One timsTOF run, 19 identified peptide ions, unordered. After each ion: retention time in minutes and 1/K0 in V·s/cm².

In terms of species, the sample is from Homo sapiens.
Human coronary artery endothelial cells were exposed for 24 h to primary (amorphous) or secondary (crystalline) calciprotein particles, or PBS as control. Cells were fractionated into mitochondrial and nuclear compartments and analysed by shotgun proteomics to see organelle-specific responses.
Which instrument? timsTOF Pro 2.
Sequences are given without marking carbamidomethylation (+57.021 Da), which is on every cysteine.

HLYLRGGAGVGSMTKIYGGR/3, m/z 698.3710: 22.0 min, 1/K0 0.986
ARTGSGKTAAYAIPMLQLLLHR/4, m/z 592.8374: 43.9 min, 1/K0 0.895
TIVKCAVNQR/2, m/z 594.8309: 8.7 min, 1/K0 0.933
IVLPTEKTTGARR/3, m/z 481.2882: 11.6 min, 1/K0 0.795
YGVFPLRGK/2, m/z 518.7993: 19.8 min, 1/K0 0.836
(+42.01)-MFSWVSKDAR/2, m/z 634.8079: 40.3 min, 1/K0 0.974
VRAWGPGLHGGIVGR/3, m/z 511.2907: 19.2 min, 1/K0 0.857
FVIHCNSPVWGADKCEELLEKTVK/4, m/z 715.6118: 33.9 min, 1/K0 0.947
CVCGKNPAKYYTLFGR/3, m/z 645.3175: 22.4 min, 1/K0 0.927
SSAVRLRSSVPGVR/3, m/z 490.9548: 12.7 min, 1/K0 0.806
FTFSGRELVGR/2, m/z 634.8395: 24.3 min, 1/K0 0.977
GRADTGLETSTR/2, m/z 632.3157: 8.3 min, 1/K0 0.922
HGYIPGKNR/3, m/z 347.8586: 7.5 min, 1/K0 0.734
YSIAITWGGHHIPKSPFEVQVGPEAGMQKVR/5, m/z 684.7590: 38.3 min, 1/K0 0.989
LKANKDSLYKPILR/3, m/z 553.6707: 15.1 min, 1/K0 0.881
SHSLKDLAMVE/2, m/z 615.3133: 22.9 min, 1/K0 0.918
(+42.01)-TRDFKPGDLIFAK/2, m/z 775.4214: 35.5 min, 1/K0 1.031
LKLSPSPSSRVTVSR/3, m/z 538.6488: 14.4 min, 1/K0 0.794
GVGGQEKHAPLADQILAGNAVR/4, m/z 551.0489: 24.1 min, 1/K0 0.861